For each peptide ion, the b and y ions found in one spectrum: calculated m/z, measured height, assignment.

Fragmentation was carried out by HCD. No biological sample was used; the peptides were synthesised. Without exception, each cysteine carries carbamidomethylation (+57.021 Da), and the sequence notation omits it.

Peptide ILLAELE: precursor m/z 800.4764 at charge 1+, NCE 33
227.175 ... 9999 "b2" / 340.259 ... 4699 "b3" / 261.145 ... 3501 "y2" / 540.339 ... 3501 "b5" / 411.297 ... 1700 "b4" / 148.060 ... 1100 "y1" / 461.224 ... 700 "y4" / 390.187 ... 400 "y3" / 653.423 ... 300 "b6"

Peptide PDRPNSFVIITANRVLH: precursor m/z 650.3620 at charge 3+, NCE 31
156.077 ... 9999 "y1" / 810.458 ... 6401 "y7" / 913.453 ... 4599 "b8" / 923.542 ... 3899 "y8" / 457.230 ... 3701 "b8++" / 897.505 ... 3300 "b16++" / 407.696 ... 2800 "b7++" / 1026.537 ... 2700 "b9" / 814.384 ... 2600 "b7" / 709.410 ... 2300 "y6" /
1036.626 ... 1500 "y9" / 840.963 ... 1400 "b15++" / 462.275 ... 1300 "y8++" / 513.772 ... 1300 "b9++" / 638.373 ... 1300 "y5" / 405.733 ... 1200 "y7++" / 269.161 ... 900 "y2" / 791.428 ... 900 "b14++" / 518.817 ... 800 "y9++" / 667.316 ... 800 "b6" /
334.162 ... 400 "b6++" / 570.314 ... 400 "b10++" / 369.188 ... 300 "b3" / 1139.621 ... 300 "b10" / 355.209 ... 200 "y6++" / 524.330 ... 200 "y4" / 568.351 ... 200 "y10++" / 620.838 ... 200 "b11++" / 1135.695 ... 200 "y10" / 926.513 ... 100 "y16++"

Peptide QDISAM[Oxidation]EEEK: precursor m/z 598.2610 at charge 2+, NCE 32
839.345 ... 9999 "y7" / 752.313 ... 4443 "y6" / 244.093 ... 4321 "b2" / 147.113 ... 4074 "y1" / 681.276 ... 3210 "y5" / 952.429 ... 3210 "y8" / 276.155 ... 2346 "y2" / 534.241 ... 2221 "y4" / 357.177 ... 1235 "b3" / 1067.456 ... 1235 "y9" /
420.176 ... 864 "y7++"

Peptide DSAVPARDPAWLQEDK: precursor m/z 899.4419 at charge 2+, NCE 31
812.390 ... 9999 "b8" / 1425.712 ... 9999 "y12" / 1279.643 ... 8749 "b12" / 274.103 ... 7499 "b3" / 147.113 ... 6249 "y1" / 262.140 ... 6249 "y2" / 986.494 ... 6249 "y8" / 1166.559 ... 6249 "b11" / 373.172 ... 5000 "b4" / 713.360 ... 5000 "y12++" /
980.480 ... 5000 "b10" / 632.325 ... 3750 "y5" / 841.928 ... 3750 "y15++" / 1407.702 ... 3750 "b13" / 391.182 ... 2500 "y3" / 519.241 ... 2500 "y4" / 640.325 ... 2500 "b12++" / 697.363 ... 2500 "b7" / 818.404 ... 2500 "y6" / 1536.744 ... 2500 "b14" /
1651.771 ... 1250 "b15"